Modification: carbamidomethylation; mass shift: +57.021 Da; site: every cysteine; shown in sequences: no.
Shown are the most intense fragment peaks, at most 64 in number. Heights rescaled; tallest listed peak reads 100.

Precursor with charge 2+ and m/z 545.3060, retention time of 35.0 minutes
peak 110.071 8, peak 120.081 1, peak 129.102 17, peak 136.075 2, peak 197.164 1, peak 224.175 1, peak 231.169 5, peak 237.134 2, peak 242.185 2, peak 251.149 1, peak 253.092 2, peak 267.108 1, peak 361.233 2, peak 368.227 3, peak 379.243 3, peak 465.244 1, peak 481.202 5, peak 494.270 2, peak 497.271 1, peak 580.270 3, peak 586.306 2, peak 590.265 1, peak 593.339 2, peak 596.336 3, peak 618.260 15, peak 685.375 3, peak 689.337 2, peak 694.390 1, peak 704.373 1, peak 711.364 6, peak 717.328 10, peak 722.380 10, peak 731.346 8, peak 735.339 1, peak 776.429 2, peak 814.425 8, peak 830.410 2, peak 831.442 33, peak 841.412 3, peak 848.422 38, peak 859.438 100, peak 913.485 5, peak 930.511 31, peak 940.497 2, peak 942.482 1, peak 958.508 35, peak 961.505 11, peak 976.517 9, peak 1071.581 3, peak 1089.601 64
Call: KLHDVEHVL, probability 99%
Modified residues: none | Chemical formula: C49H80N14O14 | Monoisotopic mass: 1088.5978 Da | Precursor error: -0.4 ppm | Bonds covered: 8 of 8 | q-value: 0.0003 | Protein match: Prefoldin subunit 5 (PFDN5, Q99471) | Protein positions: 75-83 | Precursor neutral mass: 1088.597 Da | Order taken from the database: none
What each peak is:
imm H	110.071
b2-H2O	224.175
y2	231.169
int HV	237.134
b2	242.185
int LH	251.149
int HD	253.092
int EH	267.108
b3-H2O	361.233
y3	368.227
b3	379.243
int LHDV	465.244
int HDVE	481.202
b4	494.270
y4	497.271
b5	593.339
y5	596.336
a6	694.390
b6-H2O	704.373
y6	711.364
b6	722.380
y7-H2O	830.410
a7	831.442
y7	848.422
b7	859.438
a8	930.511
b8-H2O	940.497
b8	958.508
y8	961.505
p	1089.601

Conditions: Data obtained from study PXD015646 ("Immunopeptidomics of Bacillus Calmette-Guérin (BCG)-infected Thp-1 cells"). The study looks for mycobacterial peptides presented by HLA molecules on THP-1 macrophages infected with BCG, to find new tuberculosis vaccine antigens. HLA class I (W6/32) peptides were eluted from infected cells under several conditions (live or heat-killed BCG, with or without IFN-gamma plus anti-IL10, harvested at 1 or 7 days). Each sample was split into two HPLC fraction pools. Prep note: protease digestion skipped. The measurements were made on Orbitrap Fusion Lumos.